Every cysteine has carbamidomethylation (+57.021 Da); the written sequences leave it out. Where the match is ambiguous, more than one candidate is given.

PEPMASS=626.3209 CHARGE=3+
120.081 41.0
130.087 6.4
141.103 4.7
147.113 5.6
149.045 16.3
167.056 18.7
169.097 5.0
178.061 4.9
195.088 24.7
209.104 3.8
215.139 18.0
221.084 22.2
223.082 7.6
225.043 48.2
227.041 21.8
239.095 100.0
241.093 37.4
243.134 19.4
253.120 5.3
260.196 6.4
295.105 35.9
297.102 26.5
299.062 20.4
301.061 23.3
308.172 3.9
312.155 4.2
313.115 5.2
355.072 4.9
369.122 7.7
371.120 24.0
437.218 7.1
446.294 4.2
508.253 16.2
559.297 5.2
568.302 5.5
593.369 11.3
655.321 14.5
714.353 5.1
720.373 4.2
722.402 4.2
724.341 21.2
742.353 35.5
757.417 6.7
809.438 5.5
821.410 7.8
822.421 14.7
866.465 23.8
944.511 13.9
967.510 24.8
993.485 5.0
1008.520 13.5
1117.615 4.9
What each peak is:
  147.113 y1 +K
  260.196 y2 +I
  446.294 y4 +SV
  593.369 y5 +F
  722.402 y6 +E
  809.438 y7 +S
  866.465 y8 +G
  967.510 y9 +T
  568.302 y11²⁺ +PA
  195.088 b2 +GH
  308.172 b3 +I
  437.218 b4 +E
  508.253 b5 +A
  655.321 b6 +F
  742.353 b7 +S
  130.087 y1-NH3
  215.139 y4-NH3²⁺
  559.297 y11-H2O²⁺
  724.341 b7-H2O
  993.485 b10-H2O
  714.353 a7
  120.081 imm. F
Ranking: {"GHIEAFSPATGSEFSVIK": "99%"}
Modified residues: none
Chemical formula: C85H129N21O27
Theoretical neutral mass: 1875.9367 Da
Precursor error: +2.2 ppm
Share of listed intensity explained: 36%
Bonds covered: 14 of 17
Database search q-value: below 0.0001
Source protein: HlyD family secretion protein (BruAb2_0750, Q577N2)
Residues: 283-300
Organism: Brucella abortus
Precursor neutral mass: 1875.941 Da

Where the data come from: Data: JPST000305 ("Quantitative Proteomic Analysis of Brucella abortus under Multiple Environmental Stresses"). Organism of origin: Brucella abortus. Sample details: strain: 104-M; material: cells. Protease for the digest: trypsin. Tandem mass spectra were obtained on Q Exactive.